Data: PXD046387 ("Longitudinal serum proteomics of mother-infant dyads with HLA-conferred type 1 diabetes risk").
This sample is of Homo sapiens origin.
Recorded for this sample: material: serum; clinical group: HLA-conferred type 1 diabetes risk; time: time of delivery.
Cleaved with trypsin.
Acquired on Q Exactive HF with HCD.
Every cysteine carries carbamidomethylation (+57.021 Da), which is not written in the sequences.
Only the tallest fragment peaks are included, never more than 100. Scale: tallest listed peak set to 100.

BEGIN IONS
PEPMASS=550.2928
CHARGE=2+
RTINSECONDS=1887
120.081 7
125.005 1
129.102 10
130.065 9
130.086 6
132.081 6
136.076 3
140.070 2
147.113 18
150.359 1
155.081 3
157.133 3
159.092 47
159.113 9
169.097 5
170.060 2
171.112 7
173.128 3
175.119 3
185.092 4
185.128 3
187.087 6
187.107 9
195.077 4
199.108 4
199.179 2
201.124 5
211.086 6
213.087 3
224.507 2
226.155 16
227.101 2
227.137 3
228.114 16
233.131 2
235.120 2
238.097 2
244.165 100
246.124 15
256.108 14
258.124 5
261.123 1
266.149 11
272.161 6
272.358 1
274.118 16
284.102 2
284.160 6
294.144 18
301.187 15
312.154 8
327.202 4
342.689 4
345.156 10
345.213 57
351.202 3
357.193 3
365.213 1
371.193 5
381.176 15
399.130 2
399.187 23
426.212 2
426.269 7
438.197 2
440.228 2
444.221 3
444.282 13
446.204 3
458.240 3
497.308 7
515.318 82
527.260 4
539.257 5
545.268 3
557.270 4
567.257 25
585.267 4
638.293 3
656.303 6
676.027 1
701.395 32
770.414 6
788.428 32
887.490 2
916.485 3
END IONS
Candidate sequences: {"[Gln->pyro-Glu]-QTVSWAVTPK": "99%"}
PTMs: cyclisation to pyroglutamate on the N-terminus
Calculated monoisotopic mass: 1098.5710 Da
Precursor mass error: +0.1 ppm
Matched intensity: 83%
Measured neutral mass: 1098.571 Da
Order taken from the database: Q1-T2
Fragment assignments: 147.113 y1+, 244.165 y2+, 345.213 y3+, 444.282 y4+, 515.318 y5+, 701.395 y6+, 351.202 y6++, 788.428 y7+, 887.490 y8+, 213.087 b2+, 312.154 b3+, 399.187 b4+, 585.267 b5+, 656.303 b6+, 129.102 y1-H2O+, 130.086 y1-NH3+, 226.155 y2-H2O+, 227.137 y2-NH3+, 327.202 y3-H2O+, 426.269 y4-H2O+, 497.308 y5-H2O+, 342.689 y6-NH3++, 770.414 y7-H2O+, 195.077 b2-H2O+, 294.144 b3-H2O+, 381.176 b4-H2O+, 567.257 b5-H2O+, 638.293 b6-H2O+, 185.092 a2+, 284.160 a3+, 371.193 a4+, 557.270 a5+, 159.113 VS-CO internal, 169.097 VS-H2O internal, 171.112 AV internal, 173.128 TV-CO internal, 187.107 VS internal, 199.108 TP internal, 201.124 TV internal, 246.124 SW-CO internal, 256.108 SW-H2O internal, 258.124 WA internal, 272.161 AVT internal, 274.118 SW internal, 345.156 SWA internal, 357.193 WAV internal, 444.221 VSWA internal, 458.240 WAVT internal, 159.092 imm W